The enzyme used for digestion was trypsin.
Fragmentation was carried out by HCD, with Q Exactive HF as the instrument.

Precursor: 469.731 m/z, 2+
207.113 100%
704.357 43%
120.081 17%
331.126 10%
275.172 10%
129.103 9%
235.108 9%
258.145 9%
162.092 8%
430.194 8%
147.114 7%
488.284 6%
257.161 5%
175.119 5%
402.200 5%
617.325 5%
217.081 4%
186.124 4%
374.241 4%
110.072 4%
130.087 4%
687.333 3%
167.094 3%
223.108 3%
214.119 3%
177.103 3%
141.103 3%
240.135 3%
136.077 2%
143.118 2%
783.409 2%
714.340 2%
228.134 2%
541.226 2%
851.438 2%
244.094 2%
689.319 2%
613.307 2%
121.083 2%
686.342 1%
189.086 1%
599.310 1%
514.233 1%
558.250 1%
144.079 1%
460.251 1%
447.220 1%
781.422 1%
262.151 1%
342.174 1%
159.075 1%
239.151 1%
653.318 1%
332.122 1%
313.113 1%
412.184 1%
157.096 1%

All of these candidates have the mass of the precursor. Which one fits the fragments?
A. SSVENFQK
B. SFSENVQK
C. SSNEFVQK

Candidate B: SFSENVQK. The matched b and y ions number 3 for A, 8 for B and 4 for C.

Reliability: 99%
Annotated peaks: 147.114 is y1, 275.172 is y2, 374.241 is y3, 488.284 is y4, 617.325 is y5, 704.357 is y6, 851.438 is y7, 235.108 is b2, 129.103 is y1-H2O, 130.087 is y1-NH3, 257.161 is y2-H2O, 258.145 is y2-NH3, 599.310 is y5-H2O, 686.342 is y6-H2O, 687.333 is y6-NH3, 207.113 is a2, 186.124 is internal NV-CO, 189.086 is internal SE-CO, 214.119 is internal NV, 217.081 is internal SE, 228.134 is internal VQ, 244.094 is internal EN, 313.113 is internal SEN-H2O, 331.126 is internal SEN, 430.194 is internal SENV, 120.081 is imm. F, 121.083 is imm. F 13C